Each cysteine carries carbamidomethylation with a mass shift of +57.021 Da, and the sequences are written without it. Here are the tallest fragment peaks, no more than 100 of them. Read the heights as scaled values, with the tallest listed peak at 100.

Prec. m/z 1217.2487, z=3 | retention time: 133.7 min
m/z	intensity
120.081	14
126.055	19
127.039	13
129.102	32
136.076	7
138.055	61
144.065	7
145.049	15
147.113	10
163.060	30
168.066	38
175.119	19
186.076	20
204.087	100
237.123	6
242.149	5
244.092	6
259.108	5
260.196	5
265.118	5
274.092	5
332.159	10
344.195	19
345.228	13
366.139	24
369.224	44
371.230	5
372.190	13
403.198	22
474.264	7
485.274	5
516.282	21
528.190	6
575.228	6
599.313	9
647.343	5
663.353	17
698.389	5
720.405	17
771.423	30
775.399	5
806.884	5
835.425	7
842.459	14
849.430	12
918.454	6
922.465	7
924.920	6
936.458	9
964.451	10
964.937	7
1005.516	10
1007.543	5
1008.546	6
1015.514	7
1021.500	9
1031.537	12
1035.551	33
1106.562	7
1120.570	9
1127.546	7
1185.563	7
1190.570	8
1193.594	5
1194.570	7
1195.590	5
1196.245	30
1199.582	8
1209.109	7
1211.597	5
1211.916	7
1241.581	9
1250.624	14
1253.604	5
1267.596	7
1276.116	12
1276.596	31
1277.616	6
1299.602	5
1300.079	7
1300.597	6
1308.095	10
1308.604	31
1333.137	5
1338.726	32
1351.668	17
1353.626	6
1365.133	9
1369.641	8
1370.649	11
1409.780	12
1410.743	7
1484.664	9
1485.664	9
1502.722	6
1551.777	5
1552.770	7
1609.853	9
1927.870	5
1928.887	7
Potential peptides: {"KIEFEQFLPM[+15.9949]MQAISNNKDQGGYEDFVEGLR": "55%", "KIEFEQFLPMM[+15.9949]QAISNNKDQGGYEDFVEGLR": "40%"}
The site of the modification is ambiguous.
Protein match: Myosin light chain 1/3, skeletal muscle isoform (Myl1, P05977) | Protein positions: 101-131 | Observed mass: 3648.724 Da
Annotation (first sequence): {"175.12": "y1 +R", "345.23": "y3 +GL", "474.26": "y4 +E", "720.41": "y6 +FV", "835.43": "y7 +D", "1127.55": "y9 +YE", "1241.58": "y11 +GG", "1369.64": "y12 +Q", "1484.66": "y13 +D", "806.88": "y14²⁺ +K", "1927.87": "y17 +SNN", "964.45": "y17²⁺", "1308.10": "y23²⁺", "371.23": "b3 +KIE", "647.34": "b5 +FE", "775.40": "b6 +Q", "922.47": "b7 +F", "1035.55": "b8 +L", "1299.60": "y23-NH3²⁺", "1253.60": "b22-NH3²⁺", "120.08": "imm F", "136.08": "imm Y", "1370.65": "y12 13C", "1485.66": "y13 13C", "1928.89": "y17 13C"}

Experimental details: Sampled organism(s): Mus musculus. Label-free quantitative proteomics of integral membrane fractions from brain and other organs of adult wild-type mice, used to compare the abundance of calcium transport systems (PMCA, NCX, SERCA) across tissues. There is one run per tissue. Recorded for this sample: genotype: wild type; material: skeletal muscle; extract: integral membrane fraction (carbonate-extracted); time: adult. The proteins had been digested by trypsin.